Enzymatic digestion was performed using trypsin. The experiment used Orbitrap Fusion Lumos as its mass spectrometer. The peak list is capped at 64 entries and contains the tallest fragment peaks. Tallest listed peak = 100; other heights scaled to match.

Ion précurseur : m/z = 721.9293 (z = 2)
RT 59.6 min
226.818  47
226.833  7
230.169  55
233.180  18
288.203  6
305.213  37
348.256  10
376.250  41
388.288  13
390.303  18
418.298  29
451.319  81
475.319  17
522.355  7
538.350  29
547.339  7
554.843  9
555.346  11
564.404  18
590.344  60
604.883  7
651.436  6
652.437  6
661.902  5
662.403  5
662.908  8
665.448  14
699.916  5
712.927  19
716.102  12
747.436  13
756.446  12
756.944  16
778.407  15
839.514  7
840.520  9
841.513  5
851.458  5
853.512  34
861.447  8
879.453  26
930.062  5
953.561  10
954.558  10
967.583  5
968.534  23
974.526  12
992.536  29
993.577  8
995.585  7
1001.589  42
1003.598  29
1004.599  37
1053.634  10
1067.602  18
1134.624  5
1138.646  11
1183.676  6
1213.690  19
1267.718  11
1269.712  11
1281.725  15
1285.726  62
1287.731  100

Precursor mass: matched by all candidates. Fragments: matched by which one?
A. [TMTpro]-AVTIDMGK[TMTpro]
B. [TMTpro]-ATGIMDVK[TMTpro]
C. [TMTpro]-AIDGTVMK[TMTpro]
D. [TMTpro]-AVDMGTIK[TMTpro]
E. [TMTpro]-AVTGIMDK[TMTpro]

Choose D, [TMTpro]-AVDMGTIK[TMTpro]. b and y ions matched to peaks: 6 for A, 4 for B, 5 for C, 12 for D and 6 for E.

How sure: 99%
Marked peaks:
m/z 305.21: tag ion
m/z 348.26: a1
m/z 376.25: b1
m/z 451.32: y1
m/z 475.32: b2
m/z 564.40: y2
m/z 590.34: b3
m/z 665.45: y3
m/z 712.93: p-H2O++
m/z 778.41: b5
m/z 851.46: a6
m/z 853.51: y5
m/z 861.45: b6-H2O
m/z 879.45: b6
m/z 968.53: y6
m/z 974.53: b7-H2O
m/z 992.54: b7
m/z 1067.60: y7